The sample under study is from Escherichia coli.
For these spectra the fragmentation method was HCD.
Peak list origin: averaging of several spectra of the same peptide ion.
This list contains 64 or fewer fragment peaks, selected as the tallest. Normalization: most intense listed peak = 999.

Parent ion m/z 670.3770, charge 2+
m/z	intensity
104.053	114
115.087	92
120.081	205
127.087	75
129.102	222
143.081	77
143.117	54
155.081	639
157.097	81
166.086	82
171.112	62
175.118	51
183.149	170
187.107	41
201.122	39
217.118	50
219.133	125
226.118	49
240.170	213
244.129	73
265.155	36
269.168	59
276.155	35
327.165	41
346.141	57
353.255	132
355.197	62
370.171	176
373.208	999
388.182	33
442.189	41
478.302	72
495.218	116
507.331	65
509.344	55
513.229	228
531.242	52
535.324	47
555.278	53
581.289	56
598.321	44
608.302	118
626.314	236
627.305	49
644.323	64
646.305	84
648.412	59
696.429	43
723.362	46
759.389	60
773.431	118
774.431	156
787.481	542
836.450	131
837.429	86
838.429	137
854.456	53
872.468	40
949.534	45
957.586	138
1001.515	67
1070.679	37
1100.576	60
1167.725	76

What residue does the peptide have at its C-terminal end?
Serine [S].

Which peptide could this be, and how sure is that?
AATEGTIPLIPGIS (prob. 99%)

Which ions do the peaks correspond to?
115.09,a2
143.08,b2
201.12,y2-18
219.13,y2
226.12,b3-18
244.13,b3
276.16,y3
355.20,y4-18
373.21,y4
478.30,internal PLIPG
513.23,b6-18
531.24,b6
626.31,b7-18
644.32,b7
696.43,y7
723.36,b8-18
836.45,b9-18
854.46,b9
949.53,b10-18

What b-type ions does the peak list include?
b2, b3, b6, b7 and b9.

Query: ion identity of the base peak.
The peak at m/z 373.208 belongs to y4, i.e. the last 4 residues (PGIS), charge 1+.

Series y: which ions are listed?
y2, y3, y4 and y7.

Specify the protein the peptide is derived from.
KHG/KDPG aldolase (eda, P0A955), residues 103 to 116.